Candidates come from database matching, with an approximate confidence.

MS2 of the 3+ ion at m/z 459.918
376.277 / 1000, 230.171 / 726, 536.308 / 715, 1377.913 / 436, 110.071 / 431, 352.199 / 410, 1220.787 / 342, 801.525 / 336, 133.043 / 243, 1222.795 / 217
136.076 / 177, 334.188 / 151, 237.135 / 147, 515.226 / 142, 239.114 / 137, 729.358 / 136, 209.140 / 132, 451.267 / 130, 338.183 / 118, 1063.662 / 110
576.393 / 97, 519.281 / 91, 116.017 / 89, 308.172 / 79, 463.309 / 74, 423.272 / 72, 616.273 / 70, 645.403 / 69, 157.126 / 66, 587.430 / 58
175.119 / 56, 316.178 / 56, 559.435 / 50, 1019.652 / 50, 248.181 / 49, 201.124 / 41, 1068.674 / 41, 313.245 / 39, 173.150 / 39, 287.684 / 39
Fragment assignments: y1 +K[TMT6plex] 376.277, y2 +C[Carbamidomethyl] 536.308, b3 +LTH 352.199, b4 +V 451.267, b6 +YD 729.358, y2-NH3 519.281, b3-H2O 334.188, a4 423.272, int HV-CO 209.140, int HV 237.135, int TH 239.114, int THV 338.183, int HVYD 515.226, imm. H 110.071, imm. C(cam) 133.043, imm. Y 136.076, whole tag 230.171
Best candidate: LTHVYDLC[Carbamidomethyl]K[TMT6plex]
Match confidence: 99%
Next best: n/a
PTMs: carbamidomethylation on C8 and a TMT 6/10/11-plex tag on K9
Chemical formula: C59[13C]4H101N14[15N]O17S
Calculated mass: 1376.7325 Da
Matched intensity: 66%
Cleavages seen: 5 of 8
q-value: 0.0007

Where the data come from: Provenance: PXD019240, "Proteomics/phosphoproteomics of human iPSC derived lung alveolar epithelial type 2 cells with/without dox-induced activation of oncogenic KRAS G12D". The sample originates from Homo sapiens. Experimental condition: strain: iPSC line with NKX2-1 GFP and SFTPC tdTomato reporters; material: iPSC-derived alveolar epithelial type 2 cells; genotype: doxycycline-inducible KRAS G12D in AAVS1; extract: whole proteome; tmt mix: doxycycline vs vehicle. The protease used was trypsin. Acquired on Q Exactive HF-X. Peaks come from MaxQuant's processed lists, in which most multiply charged fragments are given as 1+.